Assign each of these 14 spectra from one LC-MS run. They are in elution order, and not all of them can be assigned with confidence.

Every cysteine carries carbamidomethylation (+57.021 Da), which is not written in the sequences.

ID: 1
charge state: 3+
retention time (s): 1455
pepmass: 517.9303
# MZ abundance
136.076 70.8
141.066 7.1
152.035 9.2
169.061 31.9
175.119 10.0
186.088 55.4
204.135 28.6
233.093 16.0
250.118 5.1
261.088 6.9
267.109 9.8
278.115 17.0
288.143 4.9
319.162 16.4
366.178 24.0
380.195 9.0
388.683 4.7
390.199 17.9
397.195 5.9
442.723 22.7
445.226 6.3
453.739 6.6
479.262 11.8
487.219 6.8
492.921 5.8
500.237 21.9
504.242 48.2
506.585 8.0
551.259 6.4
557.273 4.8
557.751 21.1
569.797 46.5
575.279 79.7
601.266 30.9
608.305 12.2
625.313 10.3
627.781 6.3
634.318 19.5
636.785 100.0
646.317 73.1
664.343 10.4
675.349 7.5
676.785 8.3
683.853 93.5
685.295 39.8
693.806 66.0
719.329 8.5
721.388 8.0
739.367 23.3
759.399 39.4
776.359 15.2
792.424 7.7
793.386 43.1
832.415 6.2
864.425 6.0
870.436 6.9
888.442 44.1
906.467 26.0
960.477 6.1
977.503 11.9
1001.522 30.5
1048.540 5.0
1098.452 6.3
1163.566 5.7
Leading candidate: GQVQ(+0.98)HIELAANADGK, 99%
Calculated mass: 1550.7689 Da
Precursor error: +0.1 ppm
Backbone bonds with an ion: 12 of 14
Neutral mass: 1550.769 Da
Fragment annotation: 204.135 = y2+, 319.162 = y3+, 390.199 = y4+, 504.242 = y5+, 575.279 = y6+, 288.143 = y6++, 646.317 = y7+, 759.399 = y8+, 888.442 = y9+, 1001.522 = y10+, 569.797 = y11++, 634.318 = y12++, 683.853 = y13++, 186.088 = b2+, 551.259 = b5+, 664.343 = b6+, 793.386 = b7+, 397.195 = b7++, 906.467 = b8+, 453.739 = b8++, 977.503 = b9+, 1048.540 = b10+, 487.219 = y5-NH3+, 557.273 = y6-H2O+, 870.436 = y9-H2O+, 625.313 = y12-H2O++, 739.367 = y14-NH3++, 169.061 = b2-NH3+, 776.359 = b7-NH3+, 388.683 = b7-NH3++, 445.226 = b8-NH3++, 960.477 = b9-NH3+, 608.305 = b12-H2O++, 267.109 = Q(+0.98)H internal, 366.178 = VQ(+0.98)H internal, 380.195 = Q(+0.98)HI internal, 479.262 = VQ(+0.98)HI internal

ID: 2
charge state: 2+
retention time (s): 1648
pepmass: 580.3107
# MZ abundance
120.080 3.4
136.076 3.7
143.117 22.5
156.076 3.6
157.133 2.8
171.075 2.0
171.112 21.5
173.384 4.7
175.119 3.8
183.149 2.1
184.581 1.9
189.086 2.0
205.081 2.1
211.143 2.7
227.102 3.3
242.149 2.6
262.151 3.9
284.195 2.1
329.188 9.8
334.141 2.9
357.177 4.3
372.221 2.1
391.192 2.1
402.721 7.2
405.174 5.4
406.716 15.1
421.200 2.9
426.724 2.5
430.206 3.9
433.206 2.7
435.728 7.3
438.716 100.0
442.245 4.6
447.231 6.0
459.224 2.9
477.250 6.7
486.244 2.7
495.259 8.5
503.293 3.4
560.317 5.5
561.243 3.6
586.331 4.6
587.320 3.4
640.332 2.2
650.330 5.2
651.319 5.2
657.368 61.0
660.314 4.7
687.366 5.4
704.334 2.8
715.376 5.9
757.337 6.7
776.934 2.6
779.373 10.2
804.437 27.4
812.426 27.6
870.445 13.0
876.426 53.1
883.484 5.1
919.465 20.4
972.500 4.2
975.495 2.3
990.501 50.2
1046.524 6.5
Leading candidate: LGLPQ(+0.98)M(+15.99)IQSR, 85%; or LGLPQM(+15.99)IQ(+0.98)SR, 15%
Calculated mass: 1158.6067 Da
Precursor error: +0.1 ppm
Backbone bonds with an ion: 8 of 9
Neutral mass: 1158.607 Da
Fragment annotation, taking the likeliest candidate: 175.119 = y1+, 262.151 = y2+, 503.293 = y4+, 650.330 = y5+, 779.373 = y6+, 876.426 = y7+, 438.716 = y7++, 495.259 = y8++, 1046.524 = y9+, 171.112 = b2+, 284.195 = b3+, 586.331 = y5-CH4SO+, 715.376 = y6-CH4SO+, 812.426 = y7-CH4SO+, 406.716 = y7-CH4SO++, 430.206 = y7-NH3++, 143.117 = a2+

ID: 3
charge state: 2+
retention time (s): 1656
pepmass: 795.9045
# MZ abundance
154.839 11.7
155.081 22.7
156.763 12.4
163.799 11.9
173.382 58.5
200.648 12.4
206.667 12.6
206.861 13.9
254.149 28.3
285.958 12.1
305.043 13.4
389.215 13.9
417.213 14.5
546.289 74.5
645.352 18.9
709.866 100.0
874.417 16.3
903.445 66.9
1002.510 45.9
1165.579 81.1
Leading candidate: TAPGVYVEEVPSSQK, 90%
Calculated mass: 1589.7937 Da
Precursor error: +0.5 ppm
Backbone bonds with an ion: 6 of 14
Neutral mass: 1589.794 Da
Fragment annotation: 546.289 = y5+, 645.352 = y6+, 903.445 = y8+, 1002.510 = y9+, 1165.579 = y10+, 709.866 = y13++, 155.081 = b2-H2O+, 254.149 = PGV internal, 417.213 = PGVY internal

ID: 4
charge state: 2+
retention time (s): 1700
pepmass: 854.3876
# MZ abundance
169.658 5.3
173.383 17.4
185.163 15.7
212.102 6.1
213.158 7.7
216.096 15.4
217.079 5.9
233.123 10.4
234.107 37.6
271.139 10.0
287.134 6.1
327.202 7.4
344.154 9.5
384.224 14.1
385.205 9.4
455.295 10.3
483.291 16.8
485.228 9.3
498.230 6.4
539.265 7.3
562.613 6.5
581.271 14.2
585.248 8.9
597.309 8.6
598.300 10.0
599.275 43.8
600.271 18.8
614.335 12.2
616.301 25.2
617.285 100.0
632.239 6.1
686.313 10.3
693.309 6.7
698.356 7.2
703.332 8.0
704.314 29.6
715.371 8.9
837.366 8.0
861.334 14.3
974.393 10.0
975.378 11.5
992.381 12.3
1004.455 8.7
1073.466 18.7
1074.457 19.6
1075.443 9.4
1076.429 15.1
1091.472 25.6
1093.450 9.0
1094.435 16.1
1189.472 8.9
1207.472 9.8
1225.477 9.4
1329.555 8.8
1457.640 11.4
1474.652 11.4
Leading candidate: LVNGVMTCESPGTGATN, 99%
Calculated mass: 1706.7604 Da
Precursor error: +0.2 ppm
Backbone bonds with an ion: 9 of 16
Neutral mass: 1706.761 Da
Fragment annotation: 234.107 = y2+, 617.285 = y7+, 704.314 = y8+, 1094.435 = y11+, 1225.477 = y12+, 213.158 = b2+, 327.202 = b3+, 384.224 = b4+, 483.291 = b5+, 614.335 = b6+, 715.371 = b7+, 1004.455 = b9+, 1091.472 = b10+, 1474.652 = b15+, 216.096 = y2-H2O+, 217.079 = y2-NH3+, 287.134 = y3-H2O+, 344.154 = y4-H2O+, 599.275 = y7-H2O+, 600.271 = y7-NH3+, 686.313 = y8-H2O+, 975.378 = y10-H2O+, 1076.429 = y11-H2O+, 1207.472 = y12-H2O+, 597.309 = b6-NH3+, 698.356 = b7-NH3+, 1073.466 = b10-H2O+, 1074.457 = b10-NH3+, 1329.555 = b13-NH3+, 1457.640 = b15-NH3+, 185.163 = a2+, 455.295 = a5+, 271.139 = VNG internal

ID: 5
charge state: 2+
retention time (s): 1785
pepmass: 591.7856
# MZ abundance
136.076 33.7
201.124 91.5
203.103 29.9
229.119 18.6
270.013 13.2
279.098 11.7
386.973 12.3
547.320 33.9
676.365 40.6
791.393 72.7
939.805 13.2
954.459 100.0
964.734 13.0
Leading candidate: DIYN(+0.98)Q(+0.98)GLTTR, 90%
Calculated mass: 1181.5564 Da
Precursor error: +0.2 ppm
Backbone bonds with an ion: 4 of 9
Neutral mass: 1181.557 Da
Fragment annotation: 547.320 = y5+, 676.365 = y6+, 791.393 = y7+, 954.459 = y8+, 229.119 = b2+, 201.124 = a2+, 203.103 = TT internal, 279.098 = YN(+0.98) internal, 136.076 = imm Y

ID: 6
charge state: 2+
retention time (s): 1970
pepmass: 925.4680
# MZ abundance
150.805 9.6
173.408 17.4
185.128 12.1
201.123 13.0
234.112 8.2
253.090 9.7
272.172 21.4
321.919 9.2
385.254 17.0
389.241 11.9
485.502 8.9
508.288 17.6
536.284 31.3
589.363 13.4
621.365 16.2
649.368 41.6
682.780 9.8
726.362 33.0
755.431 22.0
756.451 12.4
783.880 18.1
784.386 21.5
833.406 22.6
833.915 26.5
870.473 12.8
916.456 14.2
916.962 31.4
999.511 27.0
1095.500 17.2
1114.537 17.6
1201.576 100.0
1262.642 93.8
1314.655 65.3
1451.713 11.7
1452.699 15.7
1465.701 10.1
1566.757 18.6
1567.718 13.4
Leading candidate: ALVDHLSDEDLQQ(+0.98)LPR, 65%; or ALVDHLSDEDLQ(+0.98)QLPR, 35%
Neutral mass: 1848.921 Da
Fragment annotation, taking the likeliest candidate: 272.172 = y2+, 385.254 = y3+, 755.431 = y6+, 870.473 = y7+, 999.511 = y8+, 1114.537 = y9+, 1201.576 = y10+, 1314.655 = y11+, 1451.713 = y12+, 726.362 = y12++, 1566.757 = y13+, 783.880 = y13++, 833.406 = y14++, 185.128 = b2+, 536.284 = b5+, 649.368 = b6+, 1095.500 = b10+, 1465.701 = b13+, 508.288 = a5+, 916.456 = parent-H2O++, 916.962 = parent-NH3++, 201.123 = LS internal, 784.386 = y13++ 13C, 833.915 = y14++ 13C

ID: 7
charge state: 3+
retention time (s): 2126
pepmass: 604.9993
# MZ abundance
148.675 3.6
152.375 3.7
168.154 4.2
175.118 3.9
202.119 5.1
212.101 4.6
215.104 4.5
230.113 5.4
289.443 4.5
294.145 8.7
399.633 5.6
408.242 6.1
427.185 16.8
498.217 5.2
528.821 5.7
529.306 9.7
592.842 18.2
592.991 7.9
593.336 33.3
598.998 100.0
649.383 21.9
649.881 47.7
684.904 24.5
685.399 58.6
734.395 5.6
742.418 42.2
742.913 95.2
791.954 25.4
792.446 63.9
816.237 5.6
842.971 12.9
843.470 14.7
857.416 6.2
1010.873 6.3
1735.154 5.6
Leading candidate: QTVDALQLEIQ(+0.98)ELRR, 90%
Calculated mass: 1811.9741 Da
Precursor error: +1.1 ppm
Backbone bonds with an ion: 9 of 14
Neutral mass: 1811.976 Da
Fragment annotation: 175.118 = y1+, 408.242 = y6++, 529.306 = y8++, 593.336 = y9++, 649.881 = y10++, 685.399 = y11++, 742.913 = y12++, 792.446 = y13++, 842.971 = y14++, 230.113 = b2+, 734.395 = y12-NH3++, 427.185 = b4-NH3+, 498.217 = b5-NH3+, 202.119 = a2+, 598.998 = parent-H2O+++, 215.104 = VD internal, 843.470 = y14++ 13C

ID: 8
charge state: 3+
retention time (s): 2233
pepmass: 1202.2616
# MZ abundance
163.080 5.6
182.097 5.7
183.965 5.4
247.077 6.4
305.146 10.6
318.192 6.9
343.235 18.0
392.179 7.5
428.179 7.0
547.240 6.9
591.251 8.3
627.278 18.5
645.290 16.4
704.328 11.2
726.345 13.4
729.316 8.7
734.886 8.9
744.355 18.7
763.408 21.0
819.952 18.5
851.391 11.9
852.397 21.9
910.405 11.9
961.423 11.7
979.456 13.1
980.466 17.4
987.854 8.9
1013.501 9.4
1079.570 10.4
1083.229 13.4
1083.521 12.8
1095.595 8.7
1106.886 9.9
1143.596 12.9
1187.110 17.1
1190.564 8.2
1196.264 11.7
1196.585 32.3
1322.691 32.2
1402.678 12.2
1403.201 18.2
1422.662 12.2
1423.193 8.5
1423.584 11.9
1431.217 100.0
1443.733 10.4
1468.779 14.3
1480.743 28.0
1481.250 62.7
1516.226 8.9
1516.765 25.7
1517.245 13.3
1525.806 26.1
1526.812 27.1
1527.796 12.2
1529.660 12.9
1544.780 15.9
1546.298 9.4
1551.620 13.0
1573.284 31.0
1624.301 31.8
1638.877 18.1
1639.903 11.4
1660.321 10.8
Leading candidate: ASQ(+0.98)ATGGAVGCGTISQYQ(+0.98)QVLGPNYTHAVETLPVK, 40%; or ASQ(+0.98)ATGGAVGCGTISQYQQ(+0.98)VLGPNYTHAVETLPVK, 35%; or ASQ(+0.98)ATGGAVGCGTISQ(+0.98)YQQVLGPNYTHAVETLPVK, 5%
Neutral mass: 3603.763 Da
Fragment annotation, taking the likeliest candidate: 343.235 = y3+, 1468.779 = y13+, 734.886 = y13++, 1525.806 = y14+, 763.408 = y14++, 1638.877 = y15+, 819.952 = y15++, 1079.570 = y19++, 1143.596 = y20++, 1187.110 = y21++, 1322.691 = y24++, 1402.678 = y25++, 1431.217 = y26++, 1480.743 = y27++, 1544.780 = y29++, 1573.284 = y30++, 645.290 = b8+, 744.355 = b9+, 961.423 = b11+, 627.278 = b8-H2O+, 726.345 = b9-H2O+, 1196.264 = parent-H2O+++, 1196.585 = parent-NH3+++, 1481.250 = y27++ 13C, 1526.812 = y14+ 13C

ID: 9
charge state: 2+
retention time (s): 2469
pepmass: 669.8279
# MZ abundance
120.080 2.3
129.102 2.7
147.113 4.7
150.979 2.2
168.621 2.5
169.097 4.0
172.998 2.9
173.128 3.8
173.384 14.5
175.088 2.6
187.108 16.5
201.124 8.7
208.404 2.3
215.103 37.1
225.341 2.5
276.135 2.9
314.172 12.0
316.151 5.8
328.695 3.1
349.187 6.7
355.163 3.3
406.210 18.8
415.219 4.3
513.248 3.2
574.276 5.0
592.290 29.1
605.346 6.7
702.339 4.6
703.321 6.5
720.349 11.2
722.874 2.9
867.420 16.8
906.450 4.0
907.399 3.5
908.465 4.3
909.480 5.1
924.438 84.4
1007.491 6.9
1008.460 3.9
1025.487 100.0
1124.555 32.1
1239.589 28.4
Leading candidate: VDVTGFQWGW(+15.99)K, 90%
Calculated mass: 1337.6404 Da
Precursor error: +0.6 ppm
Backbone bonds with an ion: 10 of 10
Neutral mass: 1337.641 Da
Fragment annotation: 147.113 = y1+, 349.187 = y2+, 406.210 = y3+, 592.290 = y4+, 720.349 = y5+, 867.420 = y6+, 924.438 = y7+, 1025.487 = y8+, 513.248 = y8++, 1124.555 = y9+, 1239.589 = y10+, 215.103 = b2+, 314.172 = b3+, 415.219 = b4+, 129.102 = y1-H2O+, 574.276 = y4-H2O+, 703.321 = y5-NH3+, 1008.460 = y8-NH3+, 187.108 = a2+, 173.128 = VT-CO internal, 201.124 = VT internal, 276.135 = FQ internal, 316.151 = DVT internal, 120.080 = imm F

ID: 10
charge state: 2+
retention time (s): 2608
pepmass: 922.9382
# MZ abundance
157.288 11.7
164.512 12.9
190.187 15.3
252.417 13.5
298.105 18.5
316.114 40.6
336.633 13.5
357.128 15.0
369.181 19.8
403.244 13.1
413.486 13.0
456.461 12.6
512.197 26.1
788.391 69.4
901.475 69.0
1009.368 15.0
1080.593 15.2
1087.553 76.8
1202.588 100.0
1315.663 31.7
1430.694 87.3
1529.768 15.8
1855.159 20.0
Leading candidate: EGEVDLDWLQ(+0.98)QLQ(+0.98)NR, 25%; or EGEVDLDWLQQ(+0.98)LQ(+0.98)NR, 20%; or EGEVDLDWLQ(+0.98)Q(+0.98)LQNR, 20%; or EGEVDLDWLQ(+0.98)QLQN(+0.98)R, 10%
Neutral mass: 1843.862 Da
Fragment annotation, taking the likeliest candidate: 788.391 = y6+, 901.475 = y7+, 1087.553 = y8+, 1202.588 = y9+, 1315.663 = y10+, 1430.694 = y11+, 1529.768 = y12+, 316.114 = b3+, 298.105 = b3-H2O+, 512.197 = b5-H2O+

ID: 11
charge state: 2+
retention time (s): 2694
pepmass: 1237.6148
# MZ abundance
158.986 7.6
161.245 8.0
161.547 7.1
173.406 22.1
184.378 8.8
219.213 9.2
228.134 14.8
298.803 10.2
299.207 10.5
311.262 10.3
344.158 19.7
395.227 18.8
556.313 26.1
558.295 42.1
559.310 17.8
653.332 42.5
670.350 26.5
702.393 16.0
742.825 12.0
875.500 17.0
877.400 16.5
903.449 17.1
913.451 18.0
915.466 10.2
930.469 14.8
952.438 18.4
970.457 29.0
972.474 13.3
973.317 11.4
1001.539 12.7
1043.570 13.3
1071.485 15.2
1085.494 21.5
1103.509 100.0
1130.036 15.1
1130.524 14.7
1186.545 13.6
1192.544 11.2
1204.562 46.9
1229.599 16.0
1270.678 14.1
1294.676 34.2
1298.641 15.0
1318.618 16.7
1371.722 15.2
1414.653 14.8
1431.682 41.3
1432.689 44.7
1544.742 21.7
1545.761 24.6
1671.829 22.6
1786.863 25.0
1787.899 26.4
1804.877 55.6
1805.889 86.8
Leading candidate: LGGVTQNPYLNLTPETW(+31.99)YFTK, 90%
Calculated mass: 2473.2165 Da
Precursor error: -0.6 ppm
Backbone bonds with an ion: 10 of 20
Neutral mass: 2473.215 Da
Fragment annotation: 395.227 = y3+, 558.295 = y4+, 877.400 = y6+, 1103.509 = y8+, 1204.562 = y9+, 1431.682 = y11+, 1544.742 = y12+, 1804.877 = y14+, 228.134 = b3+, 556.313 = b6+, 670.350 = b7+, 930.469 = b9+, 1043.570 = b10+, 1270.678 = b12+, 1371.722 = b13+, 1085.494 = y8-H2O+, 1186.545 = y9-H2O+, 1414.653 = y11-NH3+, 1786.863 = y14-H2O+, 653.332 = b7-NH3+, 913.451 = b9-NH3+, 344.158 = TQN internal, 1432.689 = y11+ 13C, 1805.889 = y14+ 13C

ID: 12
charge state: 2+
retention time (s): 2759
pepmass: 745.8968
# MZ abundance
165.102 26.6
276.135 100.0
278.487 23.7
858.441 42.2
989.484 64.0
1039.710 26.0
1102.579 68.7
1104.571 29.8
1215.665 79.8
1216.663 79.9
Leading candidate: FQILMYRPLYF, 90%
Calculated mass: 1489.7792 Da
Precursor error: -0.1 ppm
Backbone bonds with an ion: 2 of 10
Neutral mass: 1489.779 Da
Fragment annotation: 1102.579 = y8+, 1215.665 = y9+, 276.135 = b2+, 1216.663 = y9+ 13C

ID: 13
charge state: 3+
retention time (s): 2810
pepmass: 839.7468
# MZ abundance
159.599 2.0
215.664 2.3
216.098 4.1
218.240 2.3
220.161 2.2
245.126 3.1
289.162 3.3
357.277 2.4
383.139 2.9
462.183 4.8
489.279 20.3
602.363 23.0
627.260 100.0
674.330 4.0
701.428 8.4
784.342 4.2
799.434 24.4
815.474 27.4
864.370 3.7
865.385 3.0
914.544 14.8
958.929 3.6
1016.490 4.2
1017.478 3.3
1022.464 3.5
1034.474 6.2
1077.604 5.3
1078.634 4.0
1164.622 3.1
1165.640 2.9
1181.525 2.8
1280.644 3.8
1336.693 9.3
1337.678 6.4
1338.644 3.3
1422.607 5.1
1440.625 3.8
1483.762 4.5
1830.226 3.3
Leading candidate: SQTTGPQ(+0.98)YGIFGDSYVNVLSLNR, 85%
Calculated mass: 2516.2183 Da
Precursor error: +0.1 ppm
Backbone bonds with an ion: 12 of 22
Neutral mass: 2516.219 Da
Fragment annotation: 289.162 = y2+, 489.279 = y4+, 602.363 = y5+, 701.428 = y6+, 815.474 = y7+, 914.544 = y8+, 1077.604 = y9+, 1164.622 = y10+, 1336.693 = y12+, 1483.762 = y13+, 216.098 = b2+, 864.370 = b8+, 1034.474 = b10+, 1181.525 = b11+, 1440.625 = b14+, 1422.607 = b14-H2O+

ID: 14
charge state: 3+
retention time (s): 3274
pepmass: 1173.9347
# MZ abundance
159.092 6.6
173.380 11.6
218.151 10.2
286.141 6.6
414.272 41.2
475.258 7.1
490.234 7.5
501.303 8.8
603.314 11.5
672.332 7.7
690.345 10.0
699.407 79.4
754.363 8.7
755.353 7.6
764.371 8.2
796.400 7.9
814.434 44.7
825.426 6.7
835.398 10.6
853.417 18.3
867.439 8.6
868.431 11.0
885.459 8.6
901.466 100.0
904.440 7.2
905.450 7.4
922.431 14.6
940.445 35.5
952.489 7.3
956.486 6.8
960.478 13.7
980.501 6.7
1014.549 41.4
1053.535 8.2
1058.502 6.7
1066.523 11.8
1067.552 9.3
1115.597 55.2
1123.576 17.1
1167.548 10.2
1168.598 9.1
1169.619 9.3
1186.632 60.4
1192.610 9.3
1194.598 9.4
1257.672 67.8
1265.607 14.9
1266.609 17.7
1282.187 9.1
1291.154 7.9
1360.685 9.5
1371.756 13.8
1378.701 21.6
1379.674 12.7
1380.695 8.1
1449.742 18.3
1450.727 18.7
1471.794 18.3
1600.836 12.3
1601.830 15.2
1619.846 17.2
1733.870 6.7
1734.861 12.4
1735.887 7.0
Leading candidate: FVIDGASYSPQ(+0.98)VLAGLNWQ(+0.98)TIAATLSDPTSPVAK, 90%
Calculated mass: 3518.7821 Da
Precursor error: +0.1 ppm
Backbone bonds with an ion: 22 of 33
Neutral mass: 3518.782 Da
Fragment annotation: 218.151 = y2+, 414.272 = y4+, 501.303 = y5+, 699.407 = y7+, 814.434 = y8+, 901.466 = y9+, 1014.549 = y10+, 1115.597 = y11+, 1186.632 = y12+, 1257.672 = y13+, 1471.794 = y15+, 1600.836 = y16+, 475.258 = b4+, 603.314 = b6+, 690.345 = b7+, 853.417 = b8+, 940.445 = b9+, 1265.607 = b12+, 1378.701 = b13+, 1449.742 = b14+, 1619.846 = b16+, 1733.870 = b17+, 1169.619 = y12-NH3+, 885.459 = y17-NH3++, 1282.187 = y25-NH3++, 1450.727 = y28-NH3++, 672.332 = b7-H2O+, 835.398 = b8-H2O+, 922.431 = b9-H2O+, 1360.685 = b13-H2O+, 1601.830 = b16-H2O+, 286.141 = IDG internal, 159.092 = imm W, 1266.609 = b12+ 13C, 1734.861 = b17+ 13C

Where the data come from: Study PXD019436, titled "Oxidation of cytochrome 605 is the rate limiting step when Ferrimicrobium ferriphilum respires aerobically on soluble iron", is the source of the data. Taxonomy: Ferrimicrobium acidiphilum DSM 19497. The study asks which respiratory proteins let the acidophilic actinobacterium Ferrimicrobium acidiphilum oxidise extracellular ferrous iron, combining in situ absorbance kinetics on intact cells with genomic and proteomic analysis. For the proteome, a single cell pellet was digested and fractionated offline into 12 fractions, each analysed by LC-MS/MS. Enzyme: trypsin. The peptide ions were fragmented by HCD; the mass spectrometer was Orbitrap Fusion.